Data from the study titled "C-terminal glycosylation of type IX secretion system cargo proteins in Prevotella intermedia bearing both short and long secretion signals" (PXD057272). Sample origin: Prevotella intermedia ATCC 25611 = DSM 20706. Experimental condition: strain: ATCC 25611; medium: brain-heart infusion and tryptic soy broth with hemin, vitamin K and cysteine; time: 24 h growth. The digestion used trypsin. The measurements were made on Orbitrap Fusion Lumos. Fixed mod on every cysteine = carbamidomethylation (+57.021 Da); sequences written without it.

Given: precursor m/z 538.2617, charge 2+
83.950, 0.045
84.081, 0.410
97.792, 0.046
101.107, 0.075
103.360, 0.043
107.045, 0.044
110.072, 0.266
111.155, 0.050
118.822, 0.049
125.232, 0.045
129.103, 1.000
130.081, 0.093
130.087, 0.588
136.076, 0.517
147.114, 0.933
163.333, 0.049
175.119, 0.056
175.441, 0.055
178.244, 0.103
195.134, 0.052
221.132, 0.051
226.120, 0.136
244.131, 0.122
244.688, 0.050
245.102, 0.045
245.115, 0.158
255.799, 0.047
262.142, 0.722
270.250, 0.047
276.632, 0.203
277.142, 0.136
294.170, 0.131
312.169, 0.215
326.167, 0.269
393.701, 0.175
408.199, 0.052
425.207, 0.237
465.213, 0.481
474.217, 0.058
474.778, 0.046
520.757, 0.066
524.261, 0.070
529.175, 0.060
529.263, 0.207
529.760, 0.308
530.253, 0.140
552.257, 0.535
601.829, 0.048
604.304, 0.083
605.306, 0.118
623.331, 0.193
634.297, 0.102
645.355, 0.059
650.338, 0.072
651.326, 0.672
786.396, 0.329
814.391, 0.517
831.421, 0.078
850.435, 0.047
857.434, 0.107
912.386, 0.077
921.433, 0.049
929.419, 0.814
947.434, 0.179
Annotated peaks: 129.103 = y1-H2O, 147.114 = y1, 929.419 = b7, 262.142 = y2, 651.326 = b5, 130.087 = y1-NH3, 552.257 = b4, 136.076 = imm Y, 814.391 = b6, 465.213 = b7++, 84.081 = imm K-NH3, 786.396 = a6, 326.167 = b5++, 110.072 = imm H, 425.207 = y3, 529.263 = precursor-H2O++, 276.632 = b4++, 623.331 = a5, 245.115 = y2-NH3, 277.142 = b2-NH3, 294.170 = b2, 244.131 = y2-H2O, 634.297 = b5-NH3, 912.386 = b7-NH3, 101.107 = imm K, 524.261 = a4, 921.433 = y7-NH3
Peptide: HREEVYDK
Estimated confidence: secure, 99%
Mods: none; Formula: C46H70N14O16; Monoisotopic mass: 1074.5094 Da; Mass error: -0.5 ppm; Cleavages seen: 5 of 7; Organism: Prevotella intermedia; Neutral mass: 1074.509 Da; Stretches of unproven order: H1-R2